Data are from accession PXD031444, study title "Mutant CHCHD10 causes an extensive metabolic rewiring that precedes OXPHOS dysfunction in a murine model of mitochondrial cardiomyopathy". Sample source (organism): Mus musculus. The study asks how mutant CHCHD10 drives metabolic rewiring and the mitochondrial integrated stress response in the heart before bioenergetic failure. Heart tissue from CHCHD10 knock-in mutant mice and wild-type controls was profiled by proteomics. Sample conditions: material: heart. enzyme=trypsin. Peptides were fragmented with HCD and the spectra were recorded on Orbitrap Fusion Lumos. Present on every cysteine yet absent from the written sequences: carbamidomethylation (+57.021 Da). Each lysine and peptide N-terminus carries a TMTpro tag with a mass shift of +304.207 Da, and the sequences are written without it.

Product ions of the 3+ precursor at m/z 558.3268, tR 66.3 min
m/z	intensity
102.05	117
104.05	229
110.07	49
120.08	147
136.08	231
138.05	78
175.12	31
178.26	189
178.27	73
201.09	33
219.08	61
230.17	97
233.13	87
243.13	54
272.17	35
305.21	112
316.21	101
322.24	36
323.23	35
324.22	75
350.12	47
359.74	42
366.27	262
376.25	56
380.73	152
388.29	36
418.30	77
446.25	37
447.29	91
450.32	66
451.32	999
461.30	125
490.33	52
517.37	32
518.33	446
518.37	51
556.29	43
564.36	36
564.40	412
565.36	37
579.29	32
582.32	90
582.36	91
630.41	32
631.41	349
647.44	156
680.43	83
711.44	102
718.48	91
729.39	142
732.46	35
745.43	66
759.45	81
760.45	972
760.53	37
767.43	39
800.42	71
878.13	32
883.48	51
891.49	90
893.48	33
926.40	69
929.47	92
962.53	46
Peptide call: AAALEMAM(+15.99)IK
Posterior probability: 0.99
Molecular formula: C61[13C]14H131N13[15N]4O20S2
Theoretical neutral mass: 1671.9549 Da
Precursor mass error: +2.2 ppm
Intensity explained: 58%
Cleavages seen: 9 of 9
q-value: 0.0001
Precursor neutral mass: 1671.959 Da
Peak annotations: 451.32 y1, 564.40 y2, 711.44 y3, 376.25 b1, 447.29 b2, 518.33 b3, 631.41 b4, 760.45 b5, 891.49 b6, 962.53 b7, 647.44 y3-CH4SO, 718.48 y4-CH4SO, 490.33 a3, 732.46 a5, 219.08 internal AM(+15.99), 243.13 internal LE, 350.12 internal MAM(+15.99), 102.05 imm(E), 104.05 imm(M), 305.21 cleaved tag